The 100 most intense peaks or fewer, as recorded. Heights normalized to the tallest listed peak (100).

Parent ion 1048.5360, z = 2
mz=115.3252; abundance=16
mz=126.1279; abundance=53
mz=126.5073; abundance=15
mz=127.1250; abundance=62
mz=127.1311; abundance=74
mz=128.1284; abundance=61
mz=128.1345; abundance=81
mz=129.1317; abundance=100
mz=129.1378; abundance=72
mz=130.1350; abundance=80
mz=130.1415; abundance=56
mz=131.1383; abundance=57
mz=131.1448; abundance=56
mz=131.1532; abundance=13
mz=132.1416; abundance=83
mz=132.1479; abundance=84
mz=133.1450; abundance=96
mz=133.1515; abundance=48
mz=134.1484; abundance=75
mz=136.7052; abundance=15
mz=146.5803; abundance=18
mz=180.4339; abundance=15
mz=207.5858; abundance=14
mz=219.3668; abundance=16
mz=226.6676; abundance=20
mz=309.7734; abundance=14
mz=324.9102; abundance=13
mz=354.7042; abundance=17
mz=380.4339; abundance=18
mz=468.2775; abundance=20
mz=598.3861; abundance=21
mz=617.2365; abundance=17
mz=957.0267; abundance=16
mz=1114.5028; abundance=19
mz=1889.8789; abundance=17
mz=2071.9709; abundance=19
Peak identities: 598.3861 = y2, 468.2775 = b1, 1114.5028 = b6, 126.1279 = reporter, 127.1250 = reporter, 127.1311 = reporter, 128.1284 = reporter, 128.1345 = reporter, 129.1317 = reporter, 129.1378 = reporter, 130.1350 = reporter, 130.1415 = reporter, 131.1383 = reporter, 131.1448 = reporter, 132.1416 = reporter, 132.1479 = reporter, 133.1450 = reporter, 133.1515 = reporter, 134.1484 = reporter
Leading candidate: [+304.2071]-YWSDEEAVVDFK[+304.2071]
Posterior probability: 0.70

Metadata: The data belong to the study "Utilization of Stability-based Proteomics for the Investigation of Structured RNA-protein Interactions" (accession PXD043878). The sample is from Homo sapiens. Recorded for this sample: strain: LNCaP; material: nuclear lysate. Peptides were generated by digestion with trypsin. Instrument used: Orbitrap Exploris 480. Fragmentation used: HCD.